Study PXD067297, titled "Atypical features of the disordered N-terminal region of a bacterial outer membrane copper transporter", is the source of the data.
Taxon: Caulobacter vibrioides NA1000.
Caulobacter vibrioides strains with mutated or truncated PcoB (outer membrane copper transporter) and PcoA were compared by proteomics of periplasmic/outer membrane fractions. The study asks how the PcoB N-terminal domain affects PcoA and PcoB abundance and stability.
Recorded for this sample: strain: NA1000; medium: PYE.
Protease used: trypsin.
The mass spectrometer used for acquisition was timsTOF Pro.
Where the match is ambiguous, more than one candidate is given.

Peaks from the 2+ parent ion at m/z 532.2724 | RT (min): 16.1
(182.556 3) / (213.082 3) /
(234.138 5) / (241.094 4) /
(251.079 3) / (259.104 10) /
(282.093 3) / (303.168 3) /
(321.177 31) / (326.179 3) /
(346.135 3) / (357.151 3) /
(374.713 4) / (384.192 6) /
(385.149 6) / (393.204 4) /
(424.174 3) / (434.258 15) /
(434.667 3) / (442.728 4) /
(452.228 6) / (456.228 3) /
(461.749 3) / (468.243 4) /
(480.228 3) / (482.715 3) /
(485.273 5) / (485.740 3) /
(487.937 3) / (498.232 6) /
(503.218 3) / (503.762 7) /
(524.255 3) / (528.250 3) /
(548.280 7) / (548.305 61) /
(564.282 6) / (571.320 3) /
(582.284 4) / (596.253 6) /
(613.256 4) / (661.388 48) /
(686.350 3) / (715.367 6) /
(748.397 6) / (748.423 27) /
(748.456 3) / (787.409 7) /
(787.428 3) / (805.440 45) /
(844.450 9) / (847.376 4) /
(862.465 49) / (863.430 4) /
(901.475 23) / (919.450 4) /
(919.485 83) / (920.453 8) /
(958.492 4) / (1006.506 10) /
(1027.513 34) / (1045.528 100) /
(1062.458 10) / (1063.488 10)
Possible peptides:
  GSGGGSINLSSK - 0.99
Molecular formula: C42H74N14O18 | Theoretical neutral mass: 1062.5306 Da | Backbone bonds with an ion: 9 of 11 | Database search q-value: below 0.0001 | From protein: TonB-dependent receptor (CCNA_00028, A0A0H3C5S7) | Residues: 171-182 | Organism: Caulobacter vibrioides | Residues the ladder does not order: S10-K12
Fragment annotation:
- 321.177: y3 +SSK
- 434.258: y4 +L
- 548.305: y5 +N
- 661.388: y6 +I
- 748.423: y7 +S
- 374.713: y7++
- 805.440: y8 +G
- 862.465: y9 +G
- 919.485: y10 +G
- 1006.506: y11 +S
- 503.762: y11++
- 259.104: b4
- 303.168: y3-H2O
- 787.428: y8-H2O
- 844.450: y9-H2O
- 901.475: y10-H2O
- 241.094: b4-H2O
- 385.149: b6-H2O
- 498.232: b7-H2O
- 613.256: b8-NH3